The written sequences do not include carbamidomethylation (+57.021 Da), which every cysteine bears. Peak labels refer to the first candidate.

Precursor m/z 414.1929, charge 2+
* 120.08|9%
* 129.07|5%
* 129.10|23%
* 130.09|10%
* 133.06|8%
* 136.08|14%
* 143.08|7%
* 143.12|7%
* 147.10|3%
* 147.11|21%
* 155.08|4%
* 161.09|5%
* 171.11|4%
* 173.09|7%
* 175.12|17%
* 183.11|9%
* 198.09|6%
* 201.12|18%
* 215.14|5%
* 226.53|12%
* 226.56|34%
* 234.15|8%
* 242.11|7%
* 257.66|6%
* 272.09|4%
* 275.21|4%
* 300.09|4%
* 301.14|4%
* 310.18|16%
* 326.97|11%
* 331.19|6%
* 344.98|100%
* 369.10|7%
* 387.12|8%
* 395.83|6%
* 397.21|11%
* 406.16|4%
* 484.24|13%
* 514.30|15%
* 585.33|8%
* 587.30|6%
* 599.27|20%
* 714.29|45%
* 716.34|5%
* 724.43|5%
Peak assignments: y1-H2O = 129.10 | y1-NH3 = 130.09 | Imm-Y = 136.08 | y1 = 147.11 | a2 = 201.12 | y2 = 310.18 | y3 = 397.21 | y4 = 484.24 | y5 = 599.27 | y6 = 714.29
Best hit: LDDSSYK [0.99]
Mods: none | Elemental formula: C35H54N8O15 | Error: +0.5 ppm | Share of listed intensity explained: 35% | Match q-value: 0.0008 | Order not fixed by the main ion series: none

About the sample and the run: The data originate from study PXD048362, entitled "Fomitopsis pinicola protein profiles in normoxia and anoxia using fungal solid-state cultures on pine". Sampled organism(s): Fomitopsis pinicola. Protease for the digest: trypsin. The mass spectrometer used for acquisition was Orbitrap Exploris 480.